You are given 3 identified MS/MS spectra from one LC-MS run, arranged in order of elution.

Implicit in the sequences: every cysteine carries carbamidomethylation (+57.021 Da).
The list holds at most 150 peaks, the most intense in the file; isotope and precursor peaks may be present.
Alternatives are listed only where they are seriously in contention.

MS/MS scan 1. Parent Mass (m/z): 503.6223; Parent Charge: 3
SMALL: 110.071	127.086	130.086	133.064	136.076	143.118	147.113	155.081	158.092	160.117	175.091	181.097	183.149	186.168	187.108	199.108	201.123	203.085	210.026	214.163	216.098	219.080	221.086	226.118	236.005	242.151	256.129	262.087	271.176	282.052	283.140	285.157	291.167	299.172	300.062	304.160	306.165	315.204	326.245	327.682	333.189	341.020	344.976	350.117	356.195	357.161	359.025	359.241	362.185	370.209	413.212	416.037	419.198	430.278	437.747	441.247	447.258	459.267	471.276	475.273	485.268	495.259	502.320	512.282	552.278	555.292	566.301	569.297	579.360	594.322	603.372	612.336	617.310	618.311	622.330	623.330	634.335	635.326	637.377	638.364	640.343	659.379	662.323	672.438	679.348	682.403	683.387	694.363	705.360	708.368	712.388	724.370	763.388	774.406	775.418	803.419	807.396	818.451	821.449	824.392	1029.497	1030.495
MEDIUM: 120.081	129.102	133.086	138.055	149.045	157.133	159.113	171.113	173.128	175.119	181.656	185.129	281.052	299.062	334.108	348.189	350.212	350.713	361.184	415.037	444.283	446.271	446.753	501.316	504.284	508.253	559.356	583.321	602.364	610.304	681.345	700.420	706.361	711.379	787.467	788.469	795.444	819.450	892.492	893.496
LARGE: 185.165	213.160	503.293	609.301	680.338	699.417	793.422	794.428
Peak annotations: 143.118 = a2, 158.092 = y1-NH3, 171.113 = b2, 175.119 = y1, 271.176 = a3, 285.157 = int. AAAA, 299.172 = b3, 350.212 = y7^2+, 350.713 = y7^2+ iso1, 359.241 = y3, 370.209 = b4, 430.278 = y4, 441.247 = b5, 495.259 = b6-NH3, 501.316 = y5, 502.320 = y5 iso1, 512.282 = b6, 583.321 = b7, 602.364 = y6, 603.372 = y6 iso1, 683.387 = a9, 699.417 = y7, 700.420 = y7 iso1, 711.379 = b9, 712.388 = b9 iso1, 793.422 = b10-NH3, 794.428 = b10-NH3 iso1
Best match: VAQAAAAAGVPTAALAR (almost certain, 99%)
Looks chimeric with: LAINYGLNK, charge 2, m/z 503.29; its peaks: 147.113 = y1, 185.129 = b2, 594.322 = y5, 708.368 = y6, 821.449 = y7, 892.492 = y8

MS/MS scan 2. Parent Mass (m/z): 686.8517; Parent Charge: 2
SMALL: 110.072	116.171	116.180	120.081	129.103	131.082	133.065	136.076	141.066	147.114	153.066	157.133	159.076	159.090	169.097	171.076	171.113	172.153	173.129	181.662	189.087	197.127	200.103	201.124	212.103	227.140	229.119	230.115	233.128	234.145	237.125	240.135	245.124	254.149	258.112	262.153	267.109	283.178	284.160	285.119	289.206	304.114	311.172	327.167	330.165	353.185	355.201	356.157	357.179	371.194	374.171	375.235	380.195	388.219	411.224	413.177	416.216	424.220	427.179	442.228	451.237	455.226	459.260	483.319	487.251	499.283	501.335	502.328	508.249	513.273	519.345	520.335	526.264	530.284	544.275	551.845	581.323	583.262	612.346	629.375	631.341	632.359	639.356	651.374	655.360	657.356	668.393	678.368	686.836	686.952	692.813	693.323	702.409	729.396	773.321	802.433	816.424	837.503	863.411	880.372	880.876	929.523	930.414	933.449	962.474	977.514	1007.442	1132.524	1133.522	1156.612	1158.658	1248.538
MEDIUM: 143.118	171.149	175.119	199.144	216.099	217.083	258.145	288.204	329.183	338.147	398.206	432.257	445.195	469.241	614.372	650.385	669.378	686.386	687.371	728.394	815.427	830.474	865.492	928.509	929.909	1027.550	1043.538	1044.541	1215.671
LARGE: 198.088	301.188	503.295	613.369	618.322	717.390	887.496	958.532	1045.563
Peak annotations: 175.119 = y1, 189.087 = a2, 217.083 = b2, 330.165 = b3, 427.179 = b4-H2O, 445.195 = b4, 499.283 = y4-NH3, 513.273 = y9-H2O^2+, 613.369 = y5, 614.372 = y5 iso1, 728.394 = y6, 729.396 = y6 iso1, 815.427 = y7, 816.424 = y7 iso1, 928.509 = y8, 1043.538 = y9, 1044.541 = y9 iso1, 1156.612 = y10
Best match: TDIDLSDPEIVR (highly likely, 90%)
Looks chimeric with: ASGLSAGIVDAGLSR, charge 2, m/z 687.37; its peaks: 159.076 = b2, 216.099 = b3, 262.153 = y2, 329.183 = b4, 375.235 = y3, 416.216 = b5, 432.257 = y4, 487.251 = b6, 503.295 = y5, 544.275 = b7, 618.322 = y6, 657.356 = b8, 717.390 = y7, 830.474 = y8, 887.496 = y9, 958.532 = y10, 1045.563 = y11, 1215.671 = y13

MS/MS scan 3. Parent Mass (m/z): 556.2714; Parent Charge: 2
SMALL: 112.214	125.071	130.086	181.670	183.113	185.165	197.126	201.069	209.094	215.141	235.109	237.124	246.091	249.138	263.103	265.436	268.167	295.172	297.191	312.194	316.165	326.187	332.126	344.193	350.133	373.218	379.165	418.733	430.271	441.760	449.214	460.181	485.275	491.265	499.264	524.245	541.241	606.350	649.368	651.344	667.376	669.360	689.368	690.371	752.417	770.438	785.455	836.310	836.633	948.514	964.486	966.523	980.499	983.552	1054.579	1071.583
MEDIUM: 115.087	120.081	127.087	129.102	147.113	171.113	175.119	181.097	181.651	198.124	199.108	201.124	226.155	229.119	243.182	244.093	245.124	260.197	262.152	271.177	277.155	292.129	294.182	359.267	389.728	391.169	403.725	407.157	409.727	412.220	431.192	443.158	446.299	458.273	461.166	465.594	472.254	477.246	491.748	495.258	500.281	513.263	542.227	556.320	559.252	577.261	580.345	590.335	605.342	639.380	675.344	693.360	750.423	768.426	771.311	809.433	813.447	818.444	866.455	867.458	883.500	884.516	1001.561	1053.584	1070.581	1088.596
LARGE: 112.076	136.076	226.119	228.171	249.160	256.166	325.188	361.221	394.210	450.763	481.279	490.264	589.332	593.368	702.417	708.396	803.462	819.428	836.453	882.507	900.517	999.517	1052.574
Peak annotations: 120.081 = immonium F, 175.119 = y1, 246.091 = b2, 344.193 = y3-NH3, 361.221 = y3, 458.273 = y4, 605.342 = y5, 606.350 = y5 iso1, 752.417 = y6, 809.433 = y7, 866.455 = y8, 867.458 = y8 iso1, 980.499 = y9
Best match: MNGGFFPSVR (highly likely, 90%)

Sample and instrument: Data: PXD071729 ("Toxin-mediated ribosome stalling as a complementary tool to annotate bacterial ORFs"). Source species: Mycobacterium tuberculosis H37Rv. The peptides result from digestion with trypsin. The instrument used was Orbitrap Eclipse.